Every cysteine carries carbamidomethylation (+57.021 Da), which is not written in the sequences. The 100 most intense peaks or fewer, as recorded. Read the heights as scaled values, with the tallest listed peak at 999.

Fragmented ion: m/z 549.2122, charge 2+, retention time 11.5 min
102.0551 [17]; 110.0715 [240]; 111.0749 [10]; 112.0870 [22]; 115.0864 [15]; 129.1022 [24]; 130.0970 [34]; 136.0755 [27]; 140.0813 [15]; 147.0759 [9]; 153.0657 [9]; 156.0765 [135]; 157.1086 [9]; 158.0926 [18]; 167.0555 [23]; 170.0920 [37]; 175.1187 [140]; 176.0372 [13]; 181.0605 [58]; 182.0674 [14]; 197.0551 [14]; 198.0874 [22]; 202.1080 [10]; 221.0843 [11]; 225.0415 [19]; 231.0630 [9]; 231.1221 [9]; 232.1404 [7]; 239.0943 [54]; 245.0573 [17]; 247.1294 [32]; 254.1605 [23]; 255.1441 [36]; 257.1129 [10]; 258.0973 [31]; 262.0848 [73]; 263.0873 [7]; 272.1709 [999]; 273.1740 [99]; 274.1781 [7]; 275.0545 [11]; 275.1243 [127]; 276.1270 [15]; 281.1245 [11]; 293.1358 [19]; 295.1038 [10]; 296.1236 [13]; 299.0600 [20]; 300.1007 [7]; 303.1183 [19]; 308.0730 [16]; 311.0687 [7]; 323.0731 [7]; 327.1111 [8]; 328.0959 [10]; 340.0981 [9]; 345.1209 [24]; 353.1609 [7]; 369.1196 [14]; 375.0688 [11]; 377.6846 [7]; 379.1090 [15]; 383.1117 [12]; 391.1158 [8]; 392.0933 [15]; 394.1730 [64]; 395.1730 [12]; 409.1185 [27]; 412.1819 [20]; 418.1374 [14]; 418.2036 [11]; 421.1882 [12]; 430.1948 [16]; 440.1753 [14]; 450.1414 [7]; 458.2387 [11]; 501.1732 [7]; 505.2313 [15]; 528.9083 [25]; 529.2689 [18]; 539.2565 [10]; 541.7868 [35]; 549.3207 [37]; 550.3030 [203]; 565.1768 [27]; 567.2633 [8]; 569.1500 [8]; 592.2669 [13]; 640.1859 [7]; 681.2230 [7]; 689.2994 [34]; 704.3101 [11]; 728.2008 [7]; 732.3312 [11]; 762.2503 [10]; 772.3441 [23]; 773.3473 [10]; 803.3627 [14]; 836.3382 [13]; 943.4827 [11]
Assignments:
y1 +R	175.1187
y2 +P	272.1709
y4 +AD	458.2387
y5 +A	529.2689
y6 +C	689.2994
y7 +M[+15.9949]	836.3382
b2 +NM[+15.9949]	262.0848
b3 +M[+15.9949]	409.1185
b4 +C	569.1500
b5 +A	640.1859
y1-H2O	157.1086
y1-NH3	158.0926
y2-H2O	254.1605
y2-NH3	255.1441
b2-CH4SO	198.0874
b2-NH3	245.0573
b3-CH4SO	345.1209
b3-H2O	391.1158
b3-NH3	392.0933
b7-CH4SO	762.2503
internal M[+15.9949]C	308.0730
internal M[+15.9949]CA	379.1090
internal CAAD	418.1374
Imm-R-NH3	112.0870
b2 iso1	263.0873
y2 iso1	273.1740
y2 iso2	274.1781
Assignment: NM[+15.9949]M[+15.9949]CAADPR
Chance of being right: 0.99
Modified residues: oxidation on M2 and oxidation on M3
Molecular formula: C40H68N14O16S3
Explained intensity: 48%
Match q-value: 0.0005
Order not fixed by the main ion series: N1-M2, A6-D7

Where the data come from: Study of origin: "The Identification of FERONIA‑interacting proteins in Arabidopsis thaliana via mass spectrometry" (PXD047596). The sample material stems from Arabidopsis thaliana. Immunoprecipitated proteins on beads denatured in GdmCl, filter-aided trypsin digestion, C18 StageTip desalting; nanoLC C18 90 min gradient, Orbitrap data-dependent top-20 HCD MS/MS. The sample was digested using trypsin. Mass spectrometer Q Exactive HF-X, fragmentation HCD.